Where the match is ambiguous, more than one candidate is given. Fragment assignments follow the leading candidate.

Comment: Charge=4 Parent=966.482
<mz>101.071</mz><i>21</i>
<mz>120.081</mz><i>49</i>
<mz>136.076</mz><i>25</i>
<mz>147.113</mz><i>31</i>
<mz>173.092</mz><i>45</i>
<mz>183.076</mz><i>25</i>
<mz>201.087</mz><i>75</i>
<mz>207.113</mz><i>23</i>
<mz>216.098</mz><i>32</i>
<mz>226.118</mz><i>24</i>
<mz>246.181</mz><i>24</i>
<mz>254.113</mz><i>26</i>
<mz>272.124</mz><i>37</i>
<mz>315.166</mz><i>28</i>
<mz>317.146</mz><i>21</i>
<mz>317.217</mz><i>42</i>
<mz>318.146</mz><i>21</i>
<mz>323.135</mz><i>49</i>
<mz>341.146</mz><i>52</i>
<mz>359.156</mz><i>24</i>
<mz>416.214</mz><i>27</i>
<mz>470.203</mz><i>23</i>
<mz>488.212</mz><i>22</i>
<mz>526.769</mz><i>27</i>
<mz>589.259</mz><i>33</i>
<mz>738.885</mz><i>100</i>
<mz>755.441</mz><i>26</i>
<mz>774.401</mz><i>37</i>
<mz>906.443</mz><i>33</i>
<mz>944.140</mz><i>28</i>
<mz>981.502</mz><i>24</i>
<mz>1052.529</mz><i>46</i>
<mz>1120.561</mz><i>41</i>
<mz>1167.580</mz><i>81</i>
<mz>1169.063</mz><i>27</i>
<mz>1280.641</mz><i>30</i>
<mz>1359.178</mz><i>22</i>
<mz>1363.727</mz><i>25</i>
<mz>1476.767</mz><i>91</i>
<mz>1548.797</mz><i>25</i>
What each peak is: 147.113 y1 +K, 246.181 y2 +V, 317.217 y3 +A, 755.441 y7, 1052.529 y9 +C(cam)H, 526.769 y9++, 1280.641 y11 +LD, 1476.767 y13 +PV, 738.885 y13++, 774.401 y14++ +A, 981.502 y27+++, 201.087 b2 +EA, 272.124 b3 +A, 359.156 b4 +S, 906.443 b17++, 183.076 b2-H2O, 254.113 b3-H2O, 341.146 b4-H2O, 488.212 b5-H2O, 589.259 b6-H2O, 173.092 a2, 216.098 int(SQ), 315.166 int(SQV), 317.146 int(TSQ), 416.214 int(TSQV), 101.071 imm. Q, 120.081 imm. F, 136.076 imm. Y
Ranked matches:
1. EAASFTSQVIIMNHPGQIGNGYAPVLDC(cam)HTSHIAVK: 90%
Modifications: carbamidomethylation on C28; Chemical formula: C169H264N48O52S2; Monoisotopic mass: 3861.8931 Da; Backbone bonds with an ion: 13 of 35; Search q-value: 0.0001; Precursor neutral mass: 3861.899 Da; Residues whose order the peaks leave open: E1-A2, F5-V9, I10-Q17, I18-Y22, P24-V25, L26-D27, C28-H29, T30-I33

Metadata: Protease for the digest: trypsin. Instrument | Q Exactive.